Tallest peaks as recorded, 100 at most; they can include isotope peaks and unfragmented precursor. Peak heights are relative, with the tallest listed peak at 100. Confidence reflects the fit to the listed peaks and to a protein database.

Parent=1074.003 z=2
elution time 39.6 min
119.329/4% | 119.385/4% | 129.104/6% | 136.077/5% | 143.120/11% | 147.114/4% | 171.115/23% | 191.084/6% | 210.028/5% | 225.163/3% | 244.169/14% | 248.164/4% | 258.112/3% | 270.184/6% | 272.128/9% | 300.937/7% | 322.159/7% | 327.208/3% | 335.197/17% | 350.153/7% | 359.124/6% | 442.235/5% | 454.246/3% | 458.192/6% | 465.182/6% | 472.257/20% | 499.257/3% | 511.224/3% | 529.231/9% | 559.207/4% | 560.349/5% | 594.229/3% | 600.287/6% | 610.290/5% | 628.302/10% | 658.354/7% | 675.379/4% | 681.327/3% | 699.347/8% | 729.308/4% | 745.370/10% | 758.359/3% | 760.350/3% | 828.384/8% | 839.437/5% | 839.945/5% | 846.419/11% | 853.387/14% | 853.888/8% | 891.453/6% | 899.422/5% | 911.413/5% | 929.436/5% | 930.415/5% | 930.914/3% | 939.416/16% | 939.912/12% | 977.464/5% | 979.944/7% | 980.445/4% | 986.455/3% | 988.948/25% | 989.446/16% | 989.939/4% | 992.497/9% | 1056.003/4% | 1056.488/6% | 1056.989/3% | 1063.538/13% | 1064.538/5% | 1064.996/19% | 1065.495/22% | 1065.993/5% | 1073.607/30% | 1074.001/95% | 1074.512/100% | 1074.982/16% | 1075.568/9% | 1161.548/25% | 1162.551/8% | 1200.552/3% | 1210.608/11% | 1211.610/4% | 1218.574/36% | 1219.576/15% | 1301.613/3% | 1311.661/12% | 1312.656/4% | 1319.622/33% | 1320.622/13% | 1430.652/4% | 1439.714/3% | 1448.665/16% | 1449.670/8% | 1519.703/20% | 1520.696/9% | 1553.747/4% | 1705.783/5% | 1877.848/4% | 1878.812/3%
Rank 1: YWDENQTFATTDDTSKPK - 0.90
Calculated monoisotopic mass: 2145.9491 Da | Precursor neutral mass: 2145.991 Da
Assignments: 129.104 -> y1-H2O; 136.077 -> immonium Y; 147.114 -> y1; 244.169 -> y2; 322.159 -> a2; 350.153 -> b2; 359.124 -> internal DEN; 465.182 -> b3; 560.349 -> y5; 594.229 -> b4; 658.354 -> y6-NH3; 675.379 -> y6; 891.453 -> y8; 899.422 -> y16²⁺; 992.497 -> y9; 1063.538 -> y10; 1064.538 -> y10 M+1; 1064.996 -> precursor-H2O²⁺; 1065.495 -> precursor-H2O²⁺ M+1; 1065.993 -> precursor-H2O²⁺ M+2; 1074.001 -> precursor²⁺; 1074.512 -> precursor²⁺ M+1; 1210.608 -> y11; 1211.610 -> y11 M+1; 1311.661 -> y12; 1312.656 -> y12 M+1; 1439.714 -> y13; 1553.747 -> y14

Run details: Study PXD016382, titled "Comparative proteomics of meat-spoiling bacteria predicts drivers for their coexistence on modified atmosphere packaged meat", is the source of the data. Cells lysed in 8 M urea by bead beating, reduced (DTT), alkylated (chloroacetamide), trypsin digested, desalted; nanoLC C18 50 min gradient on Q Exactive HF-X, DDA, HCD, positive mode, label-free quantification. Conditions of this sample: material: bacterial cells; medium: meat simulation medium; time: exponential growth phase. Digestion was done with trypsin. Peptides were fragmented with HCD and the spectra were recorded on Q Exactive HF-X.